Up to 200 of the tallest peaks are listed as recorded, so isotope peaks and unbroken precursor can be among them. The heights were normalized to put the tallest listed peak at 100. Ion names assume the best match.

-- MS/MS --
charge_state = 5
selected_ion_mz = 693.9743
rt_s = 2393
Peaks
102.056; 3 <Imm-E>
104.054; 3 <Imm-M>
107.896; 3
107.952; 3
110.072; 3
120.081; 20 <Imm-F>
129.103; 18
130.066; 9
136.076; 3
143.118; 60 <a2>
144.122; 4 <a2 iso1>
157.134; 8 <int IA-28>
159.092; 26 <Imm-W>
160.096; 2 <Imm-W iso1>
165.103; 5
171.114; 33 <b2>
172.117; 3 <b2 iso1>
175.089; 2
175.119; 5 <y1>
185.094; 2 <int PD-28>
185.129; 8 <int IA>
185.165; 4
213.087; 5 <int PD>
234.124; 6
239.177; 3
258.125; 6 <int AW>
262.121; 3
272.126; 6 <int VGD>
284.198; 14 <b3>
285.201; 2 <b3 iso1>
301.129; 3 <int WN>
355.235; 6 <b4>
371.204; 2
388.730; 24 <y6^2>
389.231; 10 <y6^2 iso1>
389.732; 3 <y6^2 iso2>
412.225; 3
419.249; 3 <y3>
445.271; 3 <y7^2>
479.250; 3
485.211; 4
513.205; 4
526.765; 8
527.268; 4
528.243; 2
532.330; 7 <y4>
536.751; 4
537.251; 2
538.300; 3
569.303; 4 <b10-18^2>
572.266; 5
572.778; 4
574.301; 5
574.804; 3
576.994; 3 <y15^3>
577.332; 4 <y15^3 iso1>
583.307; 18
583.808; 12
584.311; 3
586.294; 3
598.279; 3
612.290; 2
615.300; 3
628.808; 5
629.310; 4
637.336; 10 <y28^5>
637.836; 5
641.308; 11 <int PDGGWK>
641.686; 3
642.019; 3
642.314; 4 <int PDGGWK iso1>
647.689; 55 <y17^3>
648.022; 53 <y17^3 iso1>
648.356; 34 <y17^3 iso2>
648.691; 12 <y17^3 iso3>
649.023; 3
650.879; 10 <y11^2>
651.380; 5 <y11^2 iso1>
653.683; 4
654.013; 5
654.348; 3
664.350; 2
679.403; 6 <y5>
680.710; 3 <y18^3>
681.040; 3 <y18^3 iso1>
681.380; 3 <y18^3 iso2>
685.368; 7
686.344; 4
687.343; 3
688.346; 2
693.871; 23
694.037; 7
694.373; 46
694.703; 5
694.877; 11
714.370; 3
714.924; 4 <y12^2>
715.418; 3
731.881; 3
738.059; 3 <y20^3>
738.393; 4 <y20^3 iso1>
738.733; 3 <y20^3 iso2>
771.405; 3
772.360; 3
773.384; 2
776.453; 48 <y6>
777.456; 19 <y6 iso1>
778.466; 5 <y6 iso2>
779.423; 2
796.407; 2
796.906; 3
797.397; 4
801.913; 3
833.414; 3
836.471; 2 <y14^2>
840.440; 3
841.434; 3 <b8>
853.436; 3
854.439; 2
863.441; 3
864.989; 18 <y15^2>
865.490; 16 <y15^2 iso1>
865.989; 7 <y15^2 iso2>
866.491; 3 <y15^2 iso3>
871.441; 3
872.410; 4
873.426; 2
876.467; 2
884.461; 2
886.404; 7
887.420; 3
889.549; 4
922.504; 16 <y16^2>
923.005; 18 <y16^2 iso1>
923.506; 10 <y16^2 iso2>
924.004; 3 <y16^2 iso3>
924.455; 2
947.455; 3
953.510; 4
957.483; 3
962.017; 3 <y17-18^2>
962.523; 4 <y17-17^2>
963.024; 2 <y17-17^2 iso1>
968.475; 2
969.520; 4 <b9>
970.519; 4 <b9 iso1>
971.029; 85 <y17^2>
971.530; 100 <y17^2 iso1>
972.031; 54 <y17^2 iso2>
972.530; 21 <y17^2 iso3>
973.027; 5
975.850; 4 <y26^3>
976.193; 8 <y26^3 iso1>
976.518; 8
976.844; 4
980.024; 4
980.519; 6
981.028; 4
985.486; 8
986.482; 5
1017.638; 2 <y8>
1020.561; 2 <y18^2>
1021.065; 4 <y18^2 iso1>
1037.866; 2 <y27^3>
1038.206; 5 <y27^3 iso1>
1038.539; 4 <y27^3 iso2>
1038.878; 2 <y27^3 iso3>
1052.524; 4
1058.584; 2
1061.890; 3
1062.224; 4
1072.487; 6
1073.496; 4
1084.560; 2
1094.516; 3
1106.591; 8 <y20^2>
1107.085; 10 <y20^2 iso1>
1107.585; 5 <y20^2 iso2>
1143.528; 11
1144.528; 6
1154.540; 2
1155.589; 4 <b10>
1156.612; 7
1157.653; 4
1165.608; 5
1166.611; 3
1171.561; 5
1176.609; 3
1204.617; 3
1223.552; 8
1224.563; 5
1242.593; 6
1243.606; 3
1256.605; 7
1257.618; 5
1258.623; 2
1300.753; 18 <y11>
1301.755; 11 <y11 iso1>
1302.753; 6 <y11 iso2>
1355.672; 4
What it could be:
1. AVIAWNGEKWVGDVPDGGWKPGEKLPFIMIR, probability 0.99
PTMs: none | Elemental formula: C163H245N41O41S | Precursor error: +8.2 ppm | Share of listed intensity explained: 65% | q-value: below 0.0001 | Observed mass: 3464.835 Da | Residues whose order the peaks leave open: A1-V2, N6-E8, G12-D13, G18-W19, P21-E23, M29-I30

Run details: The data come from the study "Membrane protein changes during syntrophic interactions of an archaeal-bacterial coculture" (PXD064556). Organisms in this study: Nitratidesulfovibrio vulgaris str. Hildenborough and Methanococcus maripaludis S2. Digestion of the proteins employed trypsin. Acquisition details: instrument Orbitrap Exploris 480, fragmentation HCD.